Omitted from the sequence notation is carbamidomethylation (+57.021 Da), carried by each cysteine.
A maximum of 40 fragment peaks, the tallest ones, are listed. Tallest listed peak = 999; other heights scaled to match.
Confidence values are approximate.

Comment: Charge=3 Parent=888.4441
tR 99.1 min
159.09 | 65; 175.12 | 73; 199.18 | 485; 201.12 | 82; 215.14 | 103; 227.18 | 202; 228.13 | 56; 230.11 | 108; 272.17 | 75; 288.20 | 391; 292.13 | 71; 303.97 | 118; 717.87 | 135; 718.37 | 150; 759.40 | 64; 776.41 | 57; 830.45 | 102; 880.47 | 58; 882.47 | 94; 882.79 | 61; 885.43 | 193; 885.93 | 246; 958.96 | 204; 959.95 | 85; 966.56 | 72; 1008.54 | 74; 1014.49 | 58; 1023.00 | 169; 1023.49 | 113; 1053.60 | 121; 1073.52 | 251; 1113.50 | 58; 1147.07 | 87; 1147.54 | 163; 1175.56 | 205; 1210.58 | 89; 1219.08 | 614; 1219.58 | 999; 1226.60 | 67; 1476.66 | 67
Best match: LLSGFTQFGYDGRDYLALNEDLR
Reliability: low
Alternative assignments: LLSGFTQFGYDGRDYIALNEDLR [low]
Observed mass: 2662.310 Da
Fragment ions (top candidate): 175.12 (y1), 288.20 (y2), 759.40 (y6), 830.45 (y7), 717.87 (y12 2+), 885.43 (y15 2+), 958.96 (y16 2+), 1023.00 (y17 2+), 1073.52 (y18 2+), 1175.56 (y20 2+), 1219.08 (y21 2+), 227.18 (b2), 1014.49 (y17-NH3 2+), 1210.58 (y21-NH3 2+), 199.18 (a2), 201.12 (internal LS), 228.13 (internal LN), 230.11 (internal TQ), 292.13 (internal SGF), 718.37 (y12 2+ isotope), 885.93 (y15 2+ isotope), 1219.58 (y21 2+ isotope)

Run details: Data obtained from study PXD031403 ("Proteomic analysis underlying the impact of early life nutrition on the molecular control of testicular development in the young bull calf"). Source organism: Bos taurus. Conditions of this sample: material: testes parenchyma. The protease here was trypsin. The mass spectrometer used was Q Exactive, with HCD as the fragmentation method.